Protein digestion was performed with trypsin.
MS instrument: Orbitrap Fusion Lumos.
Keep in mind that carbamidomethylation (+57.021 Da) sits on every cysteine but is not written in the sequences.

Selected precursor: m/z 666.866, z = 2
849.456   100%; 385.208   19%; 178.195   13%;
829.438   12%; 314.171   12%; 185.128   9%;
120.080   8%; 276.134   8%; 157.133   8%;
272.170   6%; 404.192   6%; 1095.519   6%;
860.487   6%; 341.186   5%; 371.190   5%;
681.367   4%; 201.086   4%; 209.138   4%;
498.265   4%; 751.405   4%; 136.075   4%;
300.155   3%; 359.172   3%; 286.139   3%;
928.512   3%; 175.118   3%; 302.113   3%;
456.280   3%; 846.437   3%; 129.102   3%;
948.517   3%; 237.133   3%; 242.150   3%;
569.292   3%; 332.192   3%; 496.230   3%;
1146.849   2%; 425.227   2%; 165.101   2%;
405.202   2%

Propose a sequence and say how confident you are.
ALEAVPAPPASGPR (prob. 99%)

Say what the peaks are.
ion	m/z
y9	849.456
b4	385.208
b3	314.171
b2	185.128
a2	157.133
y2	272.170
y7^2	341.186
y7	681.367
internal EA	201.086
internal EAV	300.155
y1	175.118
y10	948.517
y9^2	425.227
Probable co-eluting peptide: FQQVPTDALANK [z=2] - b2 276.134, y3 332.192, b3 404.192, y8 829.438, y9 928.512